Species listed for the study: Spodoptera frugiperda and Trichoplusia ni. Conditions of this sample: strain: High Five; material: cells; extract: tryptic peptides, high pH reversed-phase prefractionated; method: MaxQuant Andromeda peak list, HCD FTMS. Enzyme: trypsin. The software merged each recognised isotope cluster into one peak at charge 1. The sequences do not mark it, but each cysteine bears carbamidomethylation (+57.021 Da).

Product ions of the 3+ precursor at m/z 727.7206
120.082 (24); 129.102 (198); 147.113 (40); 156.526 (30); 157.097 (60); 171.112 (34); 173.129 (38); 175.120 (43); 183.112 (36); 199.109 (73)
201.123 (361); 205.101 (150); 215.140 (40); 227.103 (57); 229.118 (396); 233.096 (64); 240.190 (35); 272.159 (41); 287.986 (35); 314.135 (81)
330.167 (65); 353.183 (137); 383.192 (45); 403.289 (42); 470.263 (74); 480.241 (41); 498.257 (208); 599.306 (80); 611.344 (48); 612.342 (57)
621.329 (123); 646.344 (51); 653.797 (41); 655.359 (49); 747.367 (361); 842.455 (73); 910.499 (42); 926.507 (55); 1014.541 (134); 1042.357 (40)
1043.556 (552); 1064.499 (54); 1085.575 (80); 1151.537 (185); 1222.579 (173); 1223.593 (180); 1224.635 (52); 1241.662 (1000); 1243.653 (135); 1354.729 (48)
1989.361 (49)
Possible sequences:
1. VETPESLAIPTPAKPVMSGEK: probable, 90%
Mods: none; Theoretical neutral mass: 2180.1399 Da; Precursor error: +0.0 ppm; Bonds covered: 7 of 20; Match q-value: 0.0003; Protein match: G-patch domain and KOW motifs-containing protein (LOC113503309, A0A7E5WLG1); Observed mass: 2180.140 Da
What each peak is: 147.113: y1, 747.367: y7, 1043.556: y10, 1241.662: y12, 621.329: y12²⁺, 1354.729: y13, 926.507: y18²⁺, 229.118: b2, 330.167: b3, 129.102: y1-H2O, 1224.635: y12-NH3, 201.123: a2, 171.112: internal TP-CO, 199.109: internal TP, 227.103: internal PE, 272.159: internal SLA, 314.135: internal PES, 498.257: internal PESLA, 611.344: internal PESLAI